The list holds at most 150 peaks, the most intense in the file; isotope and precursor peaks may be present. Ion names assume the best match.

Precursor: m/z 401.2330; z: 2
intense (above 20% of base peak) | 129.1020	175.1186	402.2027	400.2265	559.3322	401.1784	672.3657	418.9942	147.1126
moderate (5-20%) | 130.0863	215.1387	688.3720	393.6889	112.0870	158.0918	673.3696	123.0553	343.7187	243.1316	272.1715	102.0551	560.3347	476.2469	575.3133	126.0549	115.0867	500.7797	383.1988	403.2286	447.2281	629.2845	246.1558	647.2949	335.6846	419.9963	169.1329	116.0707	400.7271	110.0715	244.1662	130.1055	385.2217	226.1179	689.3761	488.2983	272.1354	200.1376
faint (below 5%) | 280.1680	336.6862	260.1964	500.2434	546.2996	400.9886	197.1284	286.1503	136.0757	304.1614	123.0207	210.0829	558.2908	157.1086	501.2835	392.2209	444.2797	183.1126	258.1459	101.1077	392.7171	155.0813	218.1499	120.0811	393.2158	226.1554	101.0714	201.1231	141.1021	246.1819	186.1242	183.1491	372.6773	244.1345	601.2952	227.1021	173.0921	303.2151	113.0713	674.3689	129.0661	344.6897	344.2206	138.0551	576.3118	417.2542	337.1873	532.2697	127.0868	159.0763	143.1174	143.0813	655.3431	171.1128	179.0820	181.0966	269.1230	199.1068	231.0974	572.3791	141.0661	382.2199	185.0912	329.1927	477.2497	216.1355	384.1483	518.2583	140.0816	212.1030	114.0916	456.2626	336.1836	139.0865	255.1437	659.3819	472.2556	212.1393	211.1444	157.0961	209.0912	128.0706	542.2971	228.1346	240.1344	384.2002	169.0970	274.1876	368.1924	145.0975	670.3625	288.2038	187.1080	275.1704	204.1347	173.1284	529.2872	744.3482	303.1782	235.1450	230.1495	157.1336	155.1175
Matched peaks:
129.1020 → y1-H2O+
559.3322 → y5+
147.1126 → y1+
130.0863 → y1-NH3+
215.1387 → a2+
688.3720 → y6+
112.0870 → imm(R-NH3)
243.1316 → b2+
560.3347 → y5+ isotope
130.1055 → y1-H2O+ isotope
689.3761 → y6+ isotope
488.2983 → y4+
200.1376 → y2-H2O+
280.1680 → y5++
392.2209 → precursor-H2O++
101.1077 → imm(K)
392.7171 → precursor-NH3++
218.1499 → y2+
393.2158 → precursor-NH3++ isotope
201.1231 → y2-NH3+
244.1345 → b2+ isotope
344.6897 → y6++
655.3431 → b6+
542.2971 → y5-NH3+
Hits: {"LQ[Deamidated]ARNAK": "probable"}
Molecular formula: C33H60N12O11
Monoisotopic mass: 800.4505 Da
Precursor error: +1.2 ppm
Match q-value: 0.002

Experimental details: The proteins were cleaved with trypsin. Spectra from Q Exactive HF.